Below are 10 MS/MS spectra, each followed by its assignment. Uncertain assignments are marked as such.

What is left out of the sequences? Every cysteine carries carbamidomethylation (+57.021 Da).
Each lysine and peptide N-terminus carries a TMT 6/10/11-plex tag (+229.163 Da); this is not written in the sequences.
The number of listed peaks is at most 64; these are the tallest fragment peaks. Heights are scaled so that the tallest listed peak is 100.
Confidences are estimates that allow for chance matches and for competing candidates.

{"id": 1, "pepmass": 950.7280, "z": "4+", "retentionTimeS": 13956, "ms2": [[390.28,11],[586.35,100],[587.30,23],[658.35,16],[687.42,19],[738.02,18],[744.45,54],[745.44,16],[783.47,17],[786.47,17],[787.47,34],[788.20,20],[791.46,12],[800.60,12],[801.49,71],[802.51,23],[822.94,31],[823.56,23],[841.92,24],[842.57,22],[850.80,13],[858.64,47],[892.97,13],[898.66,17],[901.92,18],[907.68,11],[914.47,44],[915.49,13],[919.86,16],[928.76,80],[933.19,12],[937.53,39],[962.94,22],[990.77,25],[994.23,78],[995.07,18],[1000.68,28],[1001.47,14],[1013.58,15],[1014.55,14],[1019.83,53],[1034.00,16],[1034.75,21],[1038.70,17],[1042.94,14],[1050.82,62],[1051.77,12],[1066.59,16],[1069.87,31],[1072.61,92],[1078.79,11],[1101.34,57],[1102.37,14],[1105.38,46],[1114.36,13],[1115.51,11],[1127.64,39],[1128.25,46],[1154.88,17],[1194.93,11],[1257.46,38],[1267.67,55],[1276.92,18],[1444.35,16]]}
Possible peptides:
- NWQGAQSTQDEVAASAILTAQLDEELGGTPVQSR, 0.90
Calculated mass: 3798.8863 Da
Precursor error: -0.9 ppm
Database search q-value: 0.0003
Species: Rattus norvegicus
Precursor neutral mass: 3798.883 Da
Assignments: 586.35 = y5+; 994.23 = b17++; 801.49 = y8+; 1050.82 = b18++; 1101.34 = b19++; 744.45 = y7+; 914.47 = b6+ or y9+; 1127.64 = b20-H2O++; 1257.46 = b22++; 587.30 = y5+ isotope; 802.51 = y8+ isotope; 687.42 = y6+; 738.02 = b11++; 898.66 = y17-H2O++; 783.47 = y8-H2O+; 786.47 = b5+; 745.44 = y7+ isotope; 658.35 = b3+; 1042.94 = y20++; 1114.36 = y22++; 800.60 = y15++; 907.68 = y17++; 390.28 = y3+; 1078.79 = y21++

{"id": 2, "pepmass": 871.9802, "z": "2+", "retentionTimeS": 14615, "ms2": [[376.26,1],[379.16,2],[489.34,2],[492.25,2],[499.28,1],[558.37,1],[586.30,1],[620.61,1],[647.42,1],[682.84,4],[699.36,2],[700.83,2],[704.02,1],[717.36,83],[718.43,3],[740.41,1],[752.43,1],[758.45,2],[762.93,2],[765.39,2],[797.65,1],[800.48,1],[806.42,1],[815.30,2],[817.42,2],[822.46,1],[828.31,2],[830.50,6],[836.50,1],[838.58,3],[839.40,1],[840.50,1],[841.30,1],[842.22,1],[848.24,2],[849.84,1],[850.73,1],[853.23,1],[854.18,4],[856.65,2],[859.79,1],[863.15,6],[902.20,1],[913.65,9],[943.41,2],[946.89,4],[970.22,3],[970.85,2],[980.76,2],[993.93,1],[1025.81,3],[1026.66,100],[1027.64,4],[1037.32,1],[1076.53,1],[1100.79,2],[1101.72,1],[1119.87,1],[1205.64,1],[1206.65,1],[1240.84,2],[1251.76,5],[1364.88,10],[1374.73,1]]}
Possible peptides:
- VLEDNLLPGAICSL, 0.90
Calculated mass: 1741.9487 Da
Precursor error: -1.6 ppm
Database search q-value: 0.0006
Species: Rattus norvegicus
Precursor neutral mass: 1741.946 Da
Assignments: 1026.66 = b7+; 717.36 = y7+; 1364.88 = b11+; 913.65 = b6+; 830.50 = y8+; 863.15 = precursor-H2O++; 1251.76 = b10+; 1027.64 = b7+ isotope; 718.43 = y7+ isotope; 379.16 = y3+

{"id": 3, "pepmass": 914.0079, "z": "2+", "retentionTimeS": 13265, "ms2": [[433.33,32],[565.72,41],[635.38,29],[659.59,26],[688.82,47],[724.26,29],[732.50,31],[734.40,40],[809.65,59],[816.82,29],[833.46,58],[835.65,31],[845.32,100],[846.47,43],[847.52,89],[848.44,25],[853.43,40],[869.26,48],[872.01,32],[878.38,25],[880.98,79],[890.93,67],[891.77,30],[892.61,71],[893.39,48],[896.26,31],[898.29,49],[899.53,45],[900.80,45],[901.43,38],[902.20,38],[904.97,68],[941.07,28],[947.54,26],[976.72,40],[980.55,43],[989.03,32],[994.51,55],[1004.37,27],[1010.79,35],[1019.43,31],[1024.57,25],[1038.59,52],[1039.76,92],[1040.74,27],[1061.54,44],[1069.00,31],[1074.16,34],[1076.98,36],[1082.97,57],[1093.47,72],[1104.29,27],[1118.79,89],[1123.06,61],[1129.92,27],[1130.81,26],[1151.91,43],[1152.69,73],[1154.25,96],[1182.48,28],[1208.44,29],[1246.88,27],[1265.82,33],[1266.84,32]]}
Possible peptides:
- ILYDVFPDVCK, 0.98
Calculated mass: 1826.0054 Da
Precursor error: -2.3 ppm
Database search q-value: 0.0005
Species: Rattus norvegicus
Precursor neutral mass: 1826.001 Da
Assignments: 847.52 = y5+; 1093.47 = y7+; 904.97 = precursor-H2O++; 833.46 = b5+; 994.51 = y6+; 980.55 = b6+; 734.40 = b4+; 635.38 = y3+; 848.44 = y5+ isotope

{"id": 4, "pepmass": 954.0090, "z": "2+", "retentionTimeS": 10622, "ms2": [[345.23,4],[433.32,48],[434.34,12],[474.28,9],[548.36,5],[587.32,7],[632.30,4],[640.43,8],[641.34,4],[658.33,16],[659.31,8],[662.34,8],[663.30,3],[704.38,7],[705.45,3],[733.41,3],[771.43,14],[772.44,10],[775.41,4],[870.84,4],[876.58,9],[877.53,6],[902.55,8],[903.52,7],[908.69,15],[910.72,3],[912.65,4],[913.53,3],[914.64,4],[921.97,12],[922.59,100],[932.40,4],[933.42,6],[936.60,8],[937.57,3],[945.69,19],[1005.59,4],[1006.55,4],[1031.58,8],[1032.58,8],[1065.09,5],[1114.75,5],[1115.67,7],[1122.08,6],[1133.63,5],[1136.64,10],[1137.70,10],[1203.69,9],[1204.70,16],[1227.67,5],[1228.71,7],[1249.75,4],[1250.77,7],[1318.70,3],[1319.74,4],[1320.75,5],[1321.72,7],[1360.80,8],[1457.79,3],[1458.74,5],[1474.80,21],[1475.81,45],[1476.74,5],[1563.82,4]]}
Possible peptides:
- DEIAIMETINN(+0.98)GK, 0.99
Calculated mass: 1906.0123 Da
Precursor error: -4.7 ppm
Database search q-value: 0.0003
Species: Rattus norvegicus
Precursor neutral mass: 1906.003 Da
Assignments: 433.32 = y2+; 1474.80 = b11+; 658.33 = b4+; 771.43 = b5+; 434.34 = y2+ isotope; 1136.64 = y8+; 876.58 = y6+; 474.28 = b2+; 659.31 = b4+ isotope; 1031.58 = b7+; 902.55 = b6+; 640.43 = b4-H2O+; 662.34 = y4+; 1228.71 = b9-NH3+; 587.32 = b3+; 877.53 = y6+ isotope; 1320.75 = y10+; 548.36 = y3+; 1114.75 = b8-H2O+; 1227.67 = b9-H2O+; 1005.59 = y7+; 345.23 = b1+; 775.41 = y5+; 1249.75 = y9+; 663.30 = y4+ isotope; 1457.79 = b11-NH3+

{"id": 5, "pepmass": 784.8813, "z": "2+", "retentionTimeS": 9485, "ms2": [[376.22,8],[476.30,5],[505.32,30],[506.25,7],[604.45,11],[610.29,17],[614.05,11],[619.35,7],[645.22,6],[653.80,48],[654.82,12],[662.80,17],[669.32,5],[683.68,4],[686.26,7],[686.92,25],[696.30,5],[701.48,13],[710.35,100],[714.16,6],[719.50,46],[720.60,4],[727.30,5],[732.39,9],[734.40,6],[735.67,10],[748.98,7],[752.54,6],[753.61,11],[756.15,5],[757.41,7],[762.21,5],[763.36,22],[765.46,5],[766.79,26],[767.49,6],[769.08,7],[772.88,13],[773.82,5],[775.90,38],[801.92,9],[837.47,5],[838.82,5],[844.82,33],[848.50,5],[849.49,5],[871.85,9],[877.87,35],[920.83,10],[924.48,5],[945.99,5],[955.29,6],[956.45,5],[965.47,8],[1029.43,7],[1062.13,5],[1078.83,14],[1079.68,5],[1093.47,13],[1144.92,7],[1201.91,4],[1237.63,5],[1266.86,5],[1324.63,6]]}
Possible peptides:
- ENGCFQQSGSLL, 0.80
- something else, 0.20
Precursor neutral mass: 1567.748 Da
Assignments: 775.90 = precursor-H2O++; 1093.47 = b7+; 604.45 = y6+; 732.39 = y7+; 965.47 = b6+; 1324.63 = b10+; 837.47 = b5+; 1237.63 = b9+; 476.30 = y5+

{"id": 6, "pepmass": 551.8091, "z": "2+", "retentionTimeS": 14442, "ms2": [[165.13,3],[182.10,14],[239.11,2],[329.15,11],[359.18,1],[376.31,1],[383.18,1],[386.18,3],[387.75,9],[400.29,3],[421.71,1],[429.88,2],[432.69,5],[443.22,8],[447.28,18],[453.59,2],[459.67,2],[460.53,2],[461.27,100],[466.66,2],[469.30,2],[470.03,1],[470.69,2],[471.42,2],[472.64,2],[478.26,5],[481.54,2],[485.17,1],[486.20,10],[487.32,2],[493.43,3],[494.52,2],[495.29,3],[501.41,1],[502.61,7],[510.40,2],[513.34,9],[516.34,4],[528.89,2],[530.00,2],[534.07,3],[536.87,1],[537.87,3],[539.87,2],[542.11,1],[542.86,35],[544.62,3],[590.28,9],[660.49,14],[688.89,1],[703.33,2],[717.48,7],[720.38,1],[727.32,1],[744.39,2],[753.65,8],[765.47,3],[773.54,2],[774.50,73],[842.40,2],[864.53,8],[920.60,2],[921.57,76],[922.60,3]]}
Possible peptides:
- VALFGGFY, 0.98
Calculated mass: 1101.6062 Da
Precursor error: -2.3 ppm
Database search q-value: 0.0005
Precursor neutral mass: 1101.604 Da
Assignments: 921.57 = b7+; 774.50 = y7+ or b6+; 542.86 = precursor-H2O++; 660.49 = b4+; 182.10 = y1+; 329.15 = y2+; 590.28 = y5+; 513.34 = b3+; 443.22 = y4+; 717.48 = b5+; 386.18 = y3+; 922.60 = b7+ isotope; 495.29 = b3-H2O+; 400.29 = b2+; 703.33 = y6+

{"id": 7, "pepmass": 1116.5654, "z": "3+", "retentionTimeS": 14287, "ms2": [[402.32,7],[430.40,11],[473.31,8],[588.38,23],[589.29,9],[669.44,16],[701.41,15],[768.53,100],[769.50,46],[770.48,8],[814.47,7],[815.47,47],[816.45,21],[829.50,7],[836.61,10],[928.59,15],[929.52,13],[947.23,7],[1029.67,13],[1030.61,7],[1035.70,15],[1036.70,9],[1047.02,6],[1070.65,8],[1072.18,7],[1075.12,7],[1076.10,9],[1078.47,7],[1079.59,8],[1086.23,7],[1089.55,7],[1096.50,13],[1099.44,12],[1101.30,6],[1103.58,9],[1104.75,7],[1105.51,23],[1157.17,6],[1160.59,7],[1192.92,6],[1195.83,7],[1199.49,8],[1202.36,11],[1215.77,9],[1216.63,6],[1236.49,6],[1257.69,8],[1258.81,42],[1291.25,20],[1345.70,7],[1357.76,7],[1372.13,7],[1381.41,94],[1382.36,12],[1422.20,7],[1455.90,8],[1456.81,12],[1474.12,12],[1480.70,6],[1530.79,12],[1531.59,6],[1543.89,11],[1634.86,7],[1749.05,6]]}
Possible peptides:
- TVPAAVPGICFLSGGMSEEDATLNLN(+0.98)AINR, 0.85
- TVPAAVPGICFLSGGMSEEDATLNLNAIN(+0.98)R, 0.10
Same sequence; the site is what is uncertain.
Calculated mass: 3346.6740 Da
Precursor error: +0.1 ppm
Species: Rattus norvegicus
Precursor neutral mass: 3346.674 Da
Assignments for the first candidate: 768.53 = b6+; 815.47 = y7+; 769.50 = b6+ isotope; 588.38 = y5+; 816.45 = y7+ isotope; 669.44 = b5+; 1035.70 = b9+; 928.59 = y8+; 701.41 = y6+; 1029.67 = y9+; 1456.81 = y13-NH3+; 1474.12 = b27++; 430.40 = b2+; 589.29 = y5+ isotope; 1036.70 = b9+ isotope; 1215.77 = y11+; 473.31 = y4+; 1455.90 = b12+; 947.23 = y18++; 1195.83 = b10+; 1030.61 = y9+ isotope; 1157.17 = y21++; 1216.63 = y11+ isotope

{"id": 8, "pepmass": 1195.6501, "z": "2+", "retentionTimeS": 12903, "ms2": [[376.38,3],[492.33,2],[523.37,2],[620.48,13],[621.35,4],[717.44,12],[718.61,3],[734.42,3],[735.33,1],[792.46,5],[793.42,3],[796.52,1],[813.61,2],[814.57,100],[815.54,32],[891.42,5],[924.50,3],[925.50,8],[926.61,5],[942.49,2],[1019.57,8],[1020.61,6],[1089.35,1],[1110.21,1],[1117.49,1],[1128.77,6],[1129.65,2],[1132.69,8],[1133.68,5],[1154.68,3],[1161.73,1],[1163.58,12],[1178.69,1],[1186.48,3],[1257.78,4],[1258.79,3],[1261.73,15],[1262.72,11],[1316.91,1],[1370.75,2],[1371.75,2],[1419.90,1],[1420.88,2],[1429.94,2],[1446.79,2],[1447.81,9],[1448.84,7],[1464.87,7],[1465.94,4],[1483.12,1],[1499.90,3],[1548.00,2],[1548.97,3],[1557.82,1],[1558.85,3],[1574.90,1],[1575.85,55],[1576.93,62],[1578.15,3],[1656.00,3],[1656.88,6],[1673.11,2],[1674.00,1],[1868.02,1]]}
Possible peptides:
- AQFSEVQLEWQPPPFK picked at isotope +1, 0.99
Calculated mass: 2388.2884 Da
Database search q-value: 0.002
Species: Rattus norvegicus
Precursor neutral mass: 2389.286 Da (M+1 peak)
Assignments: 814.57 = y5+; 1576.93 = b11+ isotope; 1575.85 = b11+; 815.54 = y5+ isotope; 1261.73 = b9+; 620.48 = y3+; 717.44 = y4+; 1262.72 = b9+ isotope; 1447.81 = b10+; 925.50 = y6-NH3+; 1132.69 = b8+; 1019.57 = b7+; 1448.84 = b10+ isotope; 1128.77 = y7+; 1020.61 = b7+ isotope; 792.46 = b5+; 1133.68 = b8+ isotope; 891.42 = b6+; 926.61 = y6-NH3+ isotope; 621.35 = y3+ isotope; 1257.78 = y8+; 1558.85 = b11-NH3+; 718.61 = y4+ isotope; 376.38 = y1+; 1258.79 = y8+ isotope; 1656.00 = b12-NH3+; 793.42 = b5+ isotope; 1673.11 = b12+; 1129.65 = y7+ isotope; 1370.75 = y9+; 1371.75 = y9+ isotope; 942.49 = y6+; 523.37 = y2+; 1557.82 = b11-H2O+; 1674.00 = b12+ isotope; 796.52 = y5-H2O+

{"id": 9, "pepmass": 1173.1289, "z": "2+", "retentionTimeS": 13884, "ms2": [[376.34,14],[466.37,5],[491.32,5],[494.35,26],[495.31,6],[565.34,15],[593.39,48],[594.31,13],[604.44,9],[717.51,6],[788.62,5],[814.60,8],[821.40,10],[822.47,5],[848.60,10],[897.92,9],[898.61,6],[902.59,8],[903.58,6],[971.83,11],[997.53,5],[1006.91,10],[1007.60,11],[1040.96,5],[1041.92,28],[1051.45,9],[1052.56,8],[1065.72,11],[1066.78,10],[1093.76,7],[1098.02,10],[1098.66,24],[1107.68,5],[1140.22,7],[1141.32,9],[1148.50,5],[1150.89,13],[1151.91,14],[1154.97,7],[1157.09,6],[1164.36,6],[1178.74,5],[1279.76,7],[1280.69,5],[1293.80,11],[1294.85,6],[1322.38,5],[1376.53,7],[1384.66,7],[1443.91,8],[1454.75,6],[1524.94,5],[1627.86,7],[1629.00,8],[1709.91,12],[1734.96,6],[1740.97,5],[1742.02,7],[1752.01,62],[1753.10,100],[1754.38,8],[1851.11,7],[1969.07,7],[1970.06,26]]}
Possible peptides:
- TYVPMTEDIYNAIIDK picked at isotope +1, 0.99
Calculated mass: 2343.2438 Da
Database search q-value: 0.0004
Precursor neutral mass: 2344.243 Da (M+1 peak)
Assignments: 1752.01 = y13+; 593.39 = b3+; 494.35 = b2+; 565.34 = a3+; 376.34 = y1+; 594.31 = b3+ isotope; 1065.72 = y7+; 1293.80 = y9+; 1007.60 = y15++; 821.40 = b5+; 604.44 = y3+; 1051.45 = b7+; 1629.00 = b12+ isotope; 902.59 = y6+; 1279.76 = b9+; 1627.86 = b12+; 1969.07 = b15+; 1851.11 = y14+; 1294.85 = y9+ isotope; 495.31 = b2+ isotope; 717.51 = y4+; 1734.96 = y13-NH3+; 491.32 = y2+; 1280.69 = b9+ isotope; 788.62 = y5+; 466.37 = a2+; 1178.74 = y8+; 822.47 = b5+ isotope; 1148.50 = b8-H2O+; 1740.97 = b13+

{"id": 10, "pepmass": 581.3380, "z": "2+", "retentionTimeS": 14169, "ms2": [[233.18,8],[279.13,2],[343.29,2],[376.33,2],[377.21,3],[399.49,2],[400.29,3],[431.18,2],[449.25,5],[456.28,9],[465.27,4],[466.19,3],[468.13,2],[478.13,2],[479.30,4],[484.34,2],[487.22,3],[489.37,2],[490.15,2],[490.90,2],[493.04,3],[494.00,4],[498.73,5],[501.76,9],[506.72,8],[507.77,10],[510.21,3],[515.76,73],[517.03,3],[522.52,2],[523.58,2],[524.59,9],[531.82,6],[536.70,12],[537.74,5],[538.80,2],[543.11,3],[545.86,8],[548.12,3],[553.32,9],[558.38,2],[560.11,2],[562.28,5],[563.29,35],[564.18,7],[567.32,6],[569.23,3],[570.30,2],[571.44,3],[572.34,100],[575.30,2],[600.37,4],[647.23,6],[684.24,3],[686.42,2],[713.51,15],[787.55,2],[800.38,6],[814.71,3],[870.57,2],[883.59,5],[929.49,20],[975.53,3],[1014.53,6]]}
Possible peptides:
- IAWISETL, 0.98
Calculated mass: 1160.6644 Da
Precursor error: -2.6 ppm
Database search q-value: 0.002
Species: Rattus norvegicus
Precursor neutral mass: 1160.661 Da
Assignments: 929.49 = b6+; 713.51 = b4+; 233.18 = y2+; 449.25 = y4+; 562.28 = y5+; 600.37 = b3+; 343.29 = b1+; 431.18 = y4-H2O+

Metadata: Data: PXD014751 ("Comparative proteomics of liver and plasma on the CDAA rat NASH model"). Sample species: Rattus norvegicus. Conditions of this sample: strain: Han Wistar (RjHan:WI); time: 12 weeks on diet; diet: CDAA and CSAA animals mixed in one TMT plex. Cleavage enzyme: trypsin. Acquisition: CID on Orbitrap Fusion Lumos. Fragment tolerance: 0.5 m/z.